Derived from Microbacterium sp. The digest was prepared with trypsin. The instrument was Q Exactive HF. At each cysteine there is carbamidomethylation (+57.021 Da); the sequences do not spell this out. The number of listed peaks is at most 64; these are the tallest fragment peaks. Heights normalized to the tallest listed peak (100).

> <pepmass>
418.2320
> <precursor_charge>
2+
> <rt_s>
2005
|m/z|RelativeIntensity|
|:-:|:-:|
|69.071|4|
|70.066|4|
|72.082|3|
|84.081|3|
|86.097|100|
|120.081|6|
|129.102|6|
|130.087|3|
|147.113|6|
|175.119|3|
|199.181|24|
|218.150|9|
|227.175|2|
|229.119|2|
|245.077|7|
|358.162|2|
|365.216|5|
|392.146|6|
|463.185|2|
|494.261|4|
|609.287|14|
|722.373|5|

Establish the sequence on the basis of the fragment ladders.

Precursor m/z 418.2320, charge 2+, neutral mass 834.449 Da.

y ladder from the C-terminus, baseline water + proton = 19.018:
y1 147.113: +128.095 = K
y2 218.150: +71.037 = A
y3 365.216: +147.066 = F
y4 494.261: +129.045 = E
y5 609.287: +115.026 = D
y6 722.373: +113.086 = L/I
Intact peptide (MH+) less the final y ion: 113.08 = L/I

The peptide that matches is IIDEFAK, with a calculated mass of 834.449 Da. The ladders do not distinguish L from I.

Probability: 99%
Ion assignments: imm. K-NH3 at 84.081, imm. L/I at 86.097, imm. F at 120.081, y1-H2O at 129.102, y1-NH3 at 130.087, y1 at 147.113, a2 at 199.181, y2 at 218.150, b2 at 227.175, ID internal at 229.119, DE internal at 245.077, IDE internal at 358.162, y3 at 365.216, DEF internal at 392.146, DEFA internal at 463.185, y4 at 494.261, y5 at 609.287, y6 at 722.373